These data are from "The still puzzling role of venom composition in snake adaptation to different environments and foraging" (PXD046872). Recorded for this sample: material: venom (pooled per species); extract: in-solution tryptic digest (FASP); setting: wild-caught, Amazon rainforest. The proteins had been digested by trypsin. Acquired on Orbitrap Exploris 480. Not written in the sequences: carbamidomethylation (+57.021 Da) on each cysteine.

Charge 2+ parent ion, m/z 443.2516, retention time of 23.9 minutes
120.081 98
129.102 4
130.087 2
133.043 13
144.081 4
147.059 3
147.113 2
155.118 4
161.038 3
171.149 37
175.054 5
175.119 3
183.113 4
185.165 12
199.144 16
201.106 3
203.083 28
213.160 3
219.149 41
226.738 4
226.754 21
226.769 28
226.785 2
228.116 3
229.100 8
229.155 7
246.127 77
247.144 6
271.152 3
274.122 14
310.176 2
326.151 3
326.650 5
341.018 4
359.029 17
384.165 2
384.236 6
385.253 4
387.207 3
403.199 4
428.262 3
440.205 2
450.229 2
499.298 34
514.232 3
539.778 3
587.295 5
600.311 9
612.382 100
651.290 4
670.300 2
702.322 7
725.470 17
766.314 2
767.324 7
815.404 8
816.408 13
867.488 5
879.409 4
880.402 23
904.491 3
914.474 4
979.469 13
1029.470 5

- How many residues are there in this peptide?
  Its length is 7 residues.

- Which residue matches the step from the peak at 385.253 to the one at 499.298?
  Measured gap 114.045 versus residue mass 114.043: a match to asparagine (N).

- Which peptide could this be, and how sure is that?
  #1 CLLNRPL, 0.95

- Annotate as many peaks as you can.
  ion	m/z
a1	133.043
y2	229.155
a2	246.127
b2	274.122
internal-LNR	384.236
y3	385.253
b3	387.207
y4	499.298
y5	612.382
y6	725.470